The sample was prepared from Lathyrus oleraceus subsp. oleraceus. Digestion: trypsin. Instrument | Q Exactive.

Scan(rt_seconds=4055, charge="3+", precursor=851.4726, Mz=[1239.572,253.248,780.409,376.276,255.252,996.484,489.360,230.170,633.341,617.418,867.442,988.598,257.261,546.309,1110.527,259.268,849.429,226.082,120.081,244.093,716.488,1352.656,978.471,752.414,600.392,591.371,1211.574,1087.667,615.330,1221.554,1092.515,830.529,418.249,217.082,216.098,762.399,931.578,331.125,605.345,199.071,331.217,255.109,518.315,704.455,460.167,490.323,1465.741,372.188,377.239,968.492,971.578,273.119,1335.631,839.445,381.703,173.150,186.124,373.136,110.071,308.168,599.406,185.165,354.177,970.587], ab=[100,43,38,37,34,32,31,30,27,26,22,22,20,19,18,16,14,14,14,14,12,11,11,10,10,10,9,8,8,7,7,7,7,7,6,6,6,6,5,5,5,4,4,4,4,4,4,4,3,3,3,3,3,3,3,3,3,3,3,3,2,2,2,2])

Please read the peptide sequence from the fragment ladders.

Precursor at m/z 851.4726 and 3+, hence neutral mass 2551.396 Da.

In the y series, reading runs from the C-terminus and begins at water plus a proton (19.018):
y1 376.276: +357.258 = K(+229.16)
y2 489.360: +113.084 = L/I
y3 617.418: +128.058 = Q
y4 716.488: +99.070 = V
y5 830.529: +114.041 = N
y6 931.578: +101.049 = T
y7 988.598: +57.020 = G
y8 1087.667: +99.069 = V
MH+ minus the last y ion: 1464.74 = a gap that this step does not resolve

From the N-terminus, the b series, with one proton (1.007) as its origin:
b1 331.217: +330.210 = T with the terminal +229.16
b2 418.249: +87.032 = S
b3 546.309: +128.060 = Q
b4 633.341: +87.032 = S
b5 780.409: +147.068 = F
b6 867.442: +87.033 = S
b7 996.484: +129.042 = E
b8 1110.527: +114.043 = N
b9 1239.572: +129.045 = E
b10 1352.656: +113.084 = L/I
b11 1465.741: +113.085 = L/I

The peptide assignment is (tmt)-TSQSFSENELLVGTNVQLK(tmt), for which the calculated mass is 2551.390 Da. The masses do not tell L from I, so that choice is not read from the ladders.

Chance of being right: 99%
Marked peaks:
y1	376.276
y2	489.360
y3	617.418
y4	716.488
y5	830.529
y6	931.578
y7	988.598
y8	1087.667
b1	331.217
b2	418.249
b3	546.309
b4	633.341
b5	780.409
b6	867.442
b7	996.484
b8	1110.527
b9	1239.572
b10	1352.656
b11	1465.741
y3-H2O	599.406
y3-NH3	600.392
y7-H2O	970.587
y7-NH3	971.578
b4-H2O	615.330
b5-H2O	762.399
b6-H2O	849.429
b7-H2O	978.471
b8-H2O	1092.515
b9-H2O	1221.554
b10-NH3	1335.631
a3	518.315
a4	605.345
a5	752.414
a6	839.445
a7	968.492
a9	1211.574
SE-H2O internal	199.071
SQ internal	216.098
SE internal	217.082
EN-H2O internal	226.082
EN internal	244.093
GTN-H2O internal	255.109
GTN internal	273.119
SEN internal	331.125
VGTN internal	372.188
ENE internal	373.136
SENE internal	460.167
immonium F	120.081
tag ion	230.170